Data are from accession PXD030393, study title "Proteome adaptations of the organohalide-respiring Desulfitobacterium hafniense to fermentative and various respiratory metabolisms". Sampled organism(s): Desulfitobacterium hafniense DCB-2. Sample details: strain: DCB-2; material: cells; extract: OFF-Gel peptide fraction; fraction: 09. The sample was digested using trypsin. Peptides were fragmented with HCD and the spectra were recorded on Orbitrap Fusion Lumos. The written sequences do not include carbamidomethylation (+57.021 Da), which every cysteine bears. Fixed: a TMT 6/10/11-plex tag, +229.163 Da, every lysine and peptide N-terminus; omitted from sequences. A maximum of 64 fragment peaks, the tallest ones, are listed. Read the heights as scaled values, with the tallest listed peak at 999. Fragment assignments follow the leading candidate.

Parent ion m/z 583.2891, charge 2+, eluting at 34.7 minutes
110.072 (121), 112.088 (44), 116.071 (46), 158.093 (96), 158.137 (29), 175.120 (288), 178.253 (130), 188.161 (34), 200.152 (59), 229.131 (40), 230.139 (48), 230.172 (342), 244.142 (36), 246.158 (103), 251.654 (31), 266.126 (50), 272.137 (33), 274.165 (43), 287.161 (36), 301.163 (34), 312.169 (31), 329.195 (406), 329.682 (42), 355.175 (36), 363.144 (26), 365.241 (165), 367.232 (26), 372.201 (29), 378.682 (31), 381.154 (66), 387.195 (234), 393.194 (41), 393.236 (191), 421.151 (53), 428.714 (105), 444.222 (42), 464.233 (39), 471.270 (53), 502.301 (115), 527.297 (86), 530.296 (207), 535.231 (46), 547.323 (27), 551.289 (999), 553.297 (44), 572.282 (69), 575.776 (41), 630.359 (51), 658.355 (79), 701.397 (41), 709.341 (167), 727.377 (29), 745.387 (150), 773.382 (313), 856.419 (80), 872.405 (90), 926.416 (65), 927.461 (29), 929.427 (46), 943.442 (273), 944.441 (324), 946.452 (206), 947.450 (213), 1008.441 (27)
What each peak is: {"110.072": "immonium H", "112.088": "immonium R-17", "158.093": "y1-17", "175.120": "y1", "229.131": "y2-17", "230.172": "tag ion", "246.158": "y2", "329.195": "y3-64", "365.241": "a1", "378.682": "b4-17^2", "381.154": "HQD internal", "387.195": "b4^2", "393.194": "y3", "393.236": "b1", "444.222": "y4-64", "502.301": "a2", "530.296": "b2", "551.289": "prec-64^2", "572.282": "y5-64", "630.359": "a3", "658.355": "b3", "709.341": "y6-64", "745.387": "a4", "773.382": "b4", "856.419": "b5-64", "927.461": "b6-64"}
Interpretation: YHQDM[+15.9949]AR
Estimated confidence: 99%
Alternative assignments: nothing close
Mods: oxidation on M5 | Elemental formula: C46[13C]4H77N14[15N]O15S | Theoretical neutral mass: 1164.5549 Da | Error: +7.5 ppm | Matched intensity: 63% | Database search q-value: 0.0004 | Species: Desulfitobacterium hafniense | Measured neutral mass: 1164.564 Da | Stretches of unproven order: none